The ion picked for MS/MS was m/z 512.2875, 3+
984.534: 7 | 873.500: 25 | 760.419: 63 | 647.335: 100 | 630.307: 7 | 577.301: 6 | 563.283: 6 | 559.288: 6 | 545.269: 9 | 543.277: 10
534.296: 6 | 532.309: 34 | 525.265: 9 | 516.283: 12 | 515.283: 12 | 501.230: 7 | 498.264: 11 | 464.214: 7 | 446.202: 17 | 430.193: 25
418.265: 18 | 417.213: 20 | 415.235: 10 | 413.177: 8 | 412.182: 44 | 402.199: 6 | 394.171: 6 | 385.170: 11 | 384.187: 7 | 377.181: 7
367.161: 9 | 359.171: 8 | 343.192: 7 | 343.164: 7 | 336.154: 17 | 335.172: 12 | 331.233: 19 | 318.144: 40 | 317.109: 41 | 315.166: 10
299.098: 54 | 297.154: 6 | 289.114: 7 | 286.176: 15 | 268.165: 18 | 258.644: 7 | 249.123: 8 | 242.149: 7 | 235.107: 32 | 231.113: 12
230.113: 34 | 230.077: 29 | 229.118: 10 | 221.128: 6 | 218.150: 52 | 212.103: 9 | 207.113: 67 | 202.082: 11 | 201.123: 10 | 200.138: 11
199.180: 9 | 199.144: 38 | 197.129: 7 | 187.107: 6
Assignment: VVSFTQLIDNSIAK
ID confidence: confident
Alternative assignments: none found
Bonds covered: 10 of 13
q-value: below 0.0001
Precursor neutral mass: 1533.841 Da
Order not fixed by the main ion series: F4-T5, A13-K14
Peak annotations: 199.144 -> b2, 200.138 -> y2-H2O, 201.123 -> y2-NH3, 218.150 -> y2, 268.165 -> b3-H2O, 286.176 -> b3, 299.098 -> internal DNS-H2O, 315.166 -> y6-H2O 2+, 317.109 -> internal DNS, 318.144 -> internal SFT-H2O, 331.233 -> y3, 336.154 -> internal SFT, 359.171 -> internal FTQ-H2O, 377.181 -> internal FTQ, 415.235 -> b4-H2O, 418.265 -> y4, 430.193 -> internal IDNS, 464.214 -> internal SFTQ, 515.283 -> y5-NH3, 516.283 -> b5-H2O, 532.309 -> y5, 534.296 -> b5, 630.307 -> y6-NH3, 647.335 -> y6, 760.419 -> y7, 873.500 -> y8, 984.534 -> y9-NH3

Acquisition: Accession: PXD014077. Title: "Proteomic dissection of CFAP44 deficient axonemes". The sample material stems from Leishmania mexicana MHOM/GT/2001/U1103. The sample: strain: MHOM/GT/2001/U1103 Cas9 T7; material: flagellar skeletons (axonemes) of promastigotes; genotype: parental (Cas9 T7); extract: detergent- and salt-insoluble flagellar skeleton fraction. Enzymatic digestion was performed using trypsin. Mass spectrometer: Q Exactive. Fragmentation method: HCD.